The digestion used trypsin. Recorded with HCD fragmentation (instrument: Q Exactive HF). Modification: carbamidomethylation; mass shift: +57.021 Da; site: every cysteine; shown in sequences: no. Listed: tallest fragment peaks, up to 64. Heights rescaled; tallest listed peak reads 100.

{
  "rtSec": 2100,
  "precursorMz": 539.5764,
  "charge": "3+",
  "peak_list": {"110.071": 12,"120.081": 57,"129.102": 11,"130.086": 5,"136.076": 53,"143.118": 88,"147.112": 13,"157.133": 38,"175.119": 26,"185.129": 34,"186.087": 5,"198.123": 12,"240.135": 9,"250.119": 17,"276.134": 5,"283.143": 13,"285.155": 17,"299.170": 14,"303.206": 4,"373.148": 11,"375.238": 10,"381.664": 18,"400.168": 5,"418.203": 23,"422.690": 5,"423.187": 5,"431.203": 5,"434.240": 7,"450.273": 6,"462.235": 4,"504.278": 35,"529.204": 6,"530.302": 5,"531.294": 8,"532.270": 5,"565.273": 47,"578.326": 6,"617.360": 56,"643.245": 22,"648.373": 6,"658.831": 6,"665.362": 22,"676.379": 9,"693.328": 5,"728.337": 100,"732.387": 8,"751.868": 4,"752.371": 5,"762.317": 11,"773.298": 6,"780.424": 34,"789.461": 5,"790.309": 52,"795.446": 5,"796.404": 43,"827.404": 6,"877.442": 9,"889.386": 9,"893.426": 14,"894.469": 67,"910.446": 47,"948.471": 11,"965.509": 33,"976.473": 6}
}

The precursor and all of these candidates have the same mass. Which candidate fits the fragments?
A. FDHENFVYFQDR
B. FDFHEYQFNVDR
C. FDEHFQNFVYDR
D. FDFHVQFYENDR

The peptide is FDHENFVYFQDR (A). Matched b and y ions: 11 for A, 1 for B, 2 for C and 1 for D.

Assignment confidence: 99%
Fragment annotation: 728.34: y5+; 120.08: F immonium; 136.08: Y immonium; 790.31: b6+; 565.27: y4+; 175.12: y1+; 418.20: y3+; 643.25: b5+; 283.14: y4++; 110.07: H immonium; 762.32: a6+; 889.39: b7+; 773.30: b6-NH3+; 827.40: y6+; 529.20: b4+; 400.17: b3+
Likely co-fragmented peptide: LANYLETVR, charge 2, m/z 539.80; its peaks: 185.13: b2+; 299.17: b3+; 375.24: y3+; 462.24: b4+; 504.28: y4+; 617.36: y5+; 780.42: y6+; 894.47: y7+; 965.51: y8+